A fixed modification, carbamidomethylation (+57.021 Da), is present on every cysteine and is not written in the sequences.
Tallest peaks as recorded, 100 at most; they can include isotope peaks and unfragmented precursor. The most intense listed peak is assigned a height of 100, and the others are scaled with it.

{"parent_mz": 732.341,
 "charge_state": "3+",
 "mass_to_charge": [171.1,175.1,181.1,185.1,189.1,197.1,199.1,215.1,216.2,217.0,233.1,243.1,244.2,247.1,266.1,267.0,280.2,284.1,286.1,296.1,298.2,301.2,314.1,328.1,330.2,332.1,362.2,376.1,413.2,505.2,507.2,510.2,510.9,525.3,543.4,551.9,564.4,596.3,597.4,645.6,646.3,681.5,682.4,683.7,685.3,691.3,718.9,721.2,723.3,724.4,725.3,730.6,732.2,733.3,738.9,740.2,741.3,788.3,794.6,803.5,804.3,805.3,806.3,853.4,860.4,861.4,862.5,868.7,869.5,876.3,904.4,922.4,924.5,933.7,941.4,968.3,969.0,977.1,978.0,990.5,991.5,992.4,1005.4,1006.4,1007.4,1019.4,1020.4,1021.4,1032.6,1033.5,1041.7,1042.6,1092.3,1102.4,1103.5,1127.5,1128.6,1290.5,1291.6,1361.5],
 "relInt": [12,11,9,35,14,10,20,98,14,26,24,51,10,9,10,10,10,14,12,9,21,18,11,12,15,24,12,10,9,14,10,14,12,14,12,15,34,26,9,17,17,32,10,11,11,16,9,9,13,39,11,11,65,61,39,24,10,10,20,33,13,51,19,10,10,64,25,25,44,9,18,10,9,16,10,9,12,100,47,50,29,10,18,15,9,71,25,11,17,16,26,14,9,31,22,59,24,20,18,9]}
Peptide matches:
  LESEMEDAYHEHQANLLR(+10) (99%)
Chemical formula: C86[13C]6H141N23[15N]4O33S
Cleavages seen: 15 of 17
Species: Homo sapiens
Interpreted peaks: 185.1 [y1] | 298.2 [y2] | 525.3 [y4] | 596.3 [y5] | 724.4 [y6] | 861.4 [y7] | 990.5 [y8] | 1127.5 [y9] | 564.4 [y9(2+)] | 1290.5 [y10] | 1361.5 [y11] | 681.5 [y11(2+)] | 738.9 [y12(2+)] | 803.5 [y13(2+)] | 933.7 [y15(2+)] | 977.1 [y16(2+)] | 1041.7 [y17(2+)] | 243.1 [b2] | 330.2 [b3] | 507.2 [y4-H2O] | 215.1 [a2] | 597.4 [y5+i] | 725.3 [y6+i] | 862.5 [y7+i] | 991.5 [y8+i] | 1128.6 [y9+i] | 1291.6 [y10+i]

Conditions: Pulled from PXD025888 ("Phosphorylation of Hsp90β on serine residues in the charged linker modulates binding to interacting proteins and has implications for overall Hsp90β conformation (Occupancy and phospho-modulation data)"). This one is from Homo sapiens. These spectra were measured on Orbitrap Fusion. Fragment masses are of low resolution, good to about 0.5 m/z.